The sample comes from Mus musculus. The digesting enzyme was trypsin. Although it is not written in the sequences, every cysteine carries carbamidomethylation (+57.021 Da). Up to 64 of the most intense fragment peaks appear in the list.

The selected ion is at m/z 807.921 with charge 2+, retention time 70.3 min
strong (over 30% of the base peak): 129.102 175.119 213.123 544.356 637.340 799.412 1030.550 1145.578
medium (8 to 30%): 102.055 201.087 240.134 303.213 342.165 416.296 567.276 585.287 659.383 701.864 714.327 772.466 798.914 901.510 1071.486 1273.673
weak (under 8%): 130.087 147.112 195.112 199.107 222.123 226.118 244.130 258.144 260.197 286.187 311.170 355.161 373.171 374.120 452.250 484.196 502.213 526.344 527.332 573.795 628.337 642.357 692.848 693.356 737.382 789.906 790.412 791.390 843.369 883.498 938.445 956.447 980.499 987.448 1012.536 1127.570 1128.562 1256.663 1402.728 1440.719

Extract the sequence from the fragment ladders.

The neutral mass calculated from the precursor m/z 807.921 and charge 2+ is 1613.827 Da.

Stepping through the y ions from the C-terminus, beginning from water plus a proton (19.018):
y1 175.119: +156.101 = R
y2 303.213: +128.094 = K
y3 416.296: +113.083 = L/I
y4 544.356: +128.060 = Q
y5 659.383: +115.027 = D
y6 772.466: +113.083 = L/I
y7 901.510: +129.044 = E
y8 1030.550: +129.040 = E
y9 1145.578: +115.028 = D
y10 1273.673: +128.095 = K
y11 1402.728: +129.055 = E
Delta (MH+ - last y): 212.11 = residues not identified by this step

b ladder, read from the N-terminal end, beginning with a proton (1.007):
b(n) 213.123: +212.116 = residues not identified by this step
b(n) 342.165: +129.042 = E
b(n) 585.287: +243.122 = perhaps D + K, or R + S (order unknown)
b(n) 714.327: +129.040 = E
b(n) 843.369: +129.042 = E
b(n) 956.447: +113.078 = L/I
b(n) 1071.486: +115.039 = D
b(n) 1440.719: +369.233 = residues not identified by this step
What remains between the final b ion and the whole peptide (MH+, less water)? 156.11 = R

Result: [gap 212.116]EKDEELDQLKR, incomplete where a mass is shown. Mass does not tell L from I, so L stands for either.

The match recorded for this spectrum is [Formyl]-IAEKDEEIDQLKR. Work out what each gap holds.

212.116 Da is [Formyl]-IA, whose residues add up to 212.116.
The peptide's calculated mass is 1613.826 Da.

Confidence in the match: highly likely, 90%
Peak identities:
1145.578 y9
544.356 y4
175.119 y1
1030.550 y8
799.412 precursor-17^2
213.123 b2
637.340 y10^2
659.383 y5
772.466 y6
901.510 y7
585.287 b5
798.914 precursor-18^2
240.134 int. EK-18
1273.673 y10
102.055 imm(E)
201.087 int. AE
701.864 y11^2
567.276 b5-18
303.213 y2
342.165 b3
1071.486 b9
416.296 y3
714.327 b6
195.112 b2-18
1128.562 y9-17
843.369 b7
737.382 y12^2
628.337 y10-18^2
1012.536 y8-18
1402.728 y11
355.161 int. EKD-18
1127.570 y9-18
258.144 int. EK
452.250 b4-18
373.171 int. EKD
502.213 int. EKDE
527.332 y4-17
1440.719 b12
642.357 y5-17
244.130 int. KD
286.187 y2-17
526.344 y4-18
374.120 int. DEE
883.498 y7-18
938.445 b8-18
956.447 b8